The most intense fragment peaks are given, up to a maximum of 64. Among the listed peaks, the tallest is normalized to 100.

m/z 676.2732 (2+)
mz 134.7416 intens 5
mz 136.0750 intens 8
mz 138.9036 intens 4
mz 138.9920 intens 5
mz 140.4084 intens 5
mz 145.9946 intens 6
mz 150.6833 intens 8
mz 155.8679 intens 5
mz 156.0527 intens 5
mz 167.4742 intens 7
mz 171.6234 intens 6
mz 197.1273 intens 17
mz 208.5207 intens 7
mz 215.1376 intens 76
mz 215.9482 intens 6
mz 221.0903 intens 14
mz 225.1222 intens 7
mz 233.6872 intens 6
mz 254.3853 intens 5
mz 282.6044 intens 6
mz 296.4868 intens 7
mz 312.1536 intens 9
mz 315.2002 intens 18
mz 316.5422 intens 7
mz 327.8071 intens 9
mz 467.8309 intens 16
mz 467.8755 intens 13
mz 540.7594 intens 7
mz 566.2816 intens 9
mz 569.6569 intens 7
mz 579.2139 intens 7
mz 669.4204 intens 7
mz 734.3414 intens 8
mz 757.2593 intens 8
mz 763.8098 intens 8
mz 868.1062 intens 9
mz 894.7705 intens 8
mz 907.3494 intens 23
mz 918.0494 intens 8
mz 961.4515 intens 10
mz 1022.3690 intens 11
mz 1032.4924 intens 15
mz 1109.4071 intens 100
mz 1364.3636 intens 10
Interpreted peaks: a2 at 215.1376; b2-H2O at 225.1222; b3-H2O at 312.1536; y7 at 907.3494; y8 at 1022.3690; y9 at 1109.4071
Leading candidate: EISDDEEEEEK (very likely, 90%)
PTMs: none
Elemental formula: C53H82N12O29
Calculated mass: 1350.5311 Da
Observed mass: 1350.532 Da

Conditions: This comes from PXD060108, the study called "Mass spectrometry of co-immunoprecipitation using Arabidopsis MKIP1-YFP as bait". Organism(s): Arabidopsis thaliana. Conditions of this sample: strain: Col-0; extract: anti-YFP co-immunoprecipitate. The protease here was trypsin. Instrument of acquisition: Q Exactive. Fragment peaks have been charge-reduced to 1+ wherever their charge could be determined.